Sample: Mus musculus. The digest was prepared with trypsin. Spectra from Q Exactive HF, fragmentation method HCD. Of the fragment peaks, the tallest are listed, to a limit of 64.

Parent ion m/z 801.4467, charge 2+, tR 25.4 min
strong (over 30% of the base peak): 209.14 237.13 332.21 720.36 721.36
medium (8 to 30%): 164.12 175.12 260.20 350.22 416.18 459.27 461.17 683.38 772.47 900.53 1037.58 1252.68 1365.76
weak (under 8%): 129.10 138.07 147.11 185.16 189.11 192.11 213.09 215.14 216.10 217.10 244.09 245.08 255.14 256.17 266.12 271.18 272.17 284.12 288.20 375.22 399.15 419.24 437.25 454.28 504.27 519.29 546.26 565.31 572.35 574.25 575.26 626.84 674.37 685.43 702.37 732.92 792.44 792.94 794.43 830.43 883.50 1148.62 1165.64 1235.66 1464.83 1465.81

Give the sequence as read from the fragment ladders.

A neutral mass of 1600.879 Da follows from the precursor at m/z 801.4467 with charge 2+.

Take water plus a proton (19.018) as the start and read the y series from the C-terminus:
y1 175.12: +156.10 = R
y2 288.20: +113.08 = L/I
y4 459.27: +171.07 = maybe G + N; order not shown
y5 572.35: +113.08 = L/I
y6 685.43: +113.08 = L/I
y7 772.47: +87.04 = S
y8 900.53: +128.06 = Q
y9 1037.58: +137.05 = H
y10 1165.64: +128.06 = Q
y11 1252.68: +87.04 = S
y12 1365.76: +113.08 = L/I
y13 1464.83: +99.07 = V
From the last y ion up to MH+: 137.06 = H

b series, N-terminal end first, starting from the mass of a proton (1.007):
b2 237.13: +236.12 = maybe H + V; order not shown
b3 350.22: +113.09 = L/I
b4 437.25: +87.03 = S
b5 565.31: +128.06 = Q
b6 702.37: +137.06 = H
b7 830.43: +128.06 = Q

What the steps support is HVLSQHQSLL{171.07}LR; they leave the rest open. L = Leu or Ile.

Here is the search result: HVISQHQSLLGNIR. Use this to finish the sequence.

171.07 = GN (calculated 171.064)
Peptide mass: 1600.880 Da (calculated).

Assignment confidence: 99%
Assigned peaks:
175.12  y1
209.14  a2
216.10  internal SQ
237.13  b2
266.12  internal QH
271.18  y2-NH3
288.20  y2
332.21  b3-H2O
350.22  b3
419.24  b4-H2O
437.25  b4
459.27  y4
519.29  y9++
565.31  b5
572.35  y5
626.84  y11++
674.37  y12-H2O++
683.38  y12++
685.43  y6
702.37  b6
732.92  y13++
772.47  y7
792.44  precursor-H2O++
792.94  precursor-NH3++
830.43  b7
883.50  y8-NH3
900.53  y8
1037.58  y9
1148.62  y10-NH3
1165.64  y10
1252.68  y11
1365.76  y12
1464.83  y13